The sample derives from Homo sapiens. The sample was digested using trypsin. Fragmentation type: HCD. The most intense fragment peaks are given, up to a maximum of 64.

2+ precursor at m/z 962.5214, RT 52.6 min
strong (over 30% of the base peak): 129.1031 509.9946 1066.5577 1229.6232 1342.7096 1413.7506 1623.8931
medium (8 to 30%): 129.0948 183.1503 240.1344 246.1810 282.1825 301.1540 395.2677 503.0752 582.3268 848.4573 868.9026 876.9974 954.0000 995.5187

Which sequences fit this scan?
(+43.01)-EKPLALYAFSNSSQVVK
Confidence in the match: 99%

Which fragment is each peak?
y1-H2O+ (129.1031) | y2+ (246.1810) | internal PLA (282.1825) | b2+ (301.1540) | internal PLAL (395.2677) | b5+ (582.3268) | y8+ (848.4573) | prec-NH3++ (954.0000) | y9+ (995.5187) | y10+ (1066.5577) | y11+ (1229.6232) | y12+ (1342.7096) | y13+ (1413.7506) | y15+ (1623.8931)

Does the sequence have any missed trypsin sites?
No missed cleavages.

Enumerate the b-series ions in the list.
b2 and b5.

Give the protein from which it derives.
Aldehyde dehydrogenase family 3 member B1 (ALDH3B1, P43353), residues 359 to 375.

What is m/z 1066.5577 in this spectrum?
m/z 1066.5577, ion y10+, the last 10 residues (AFSNSSQVVK), charge 1+.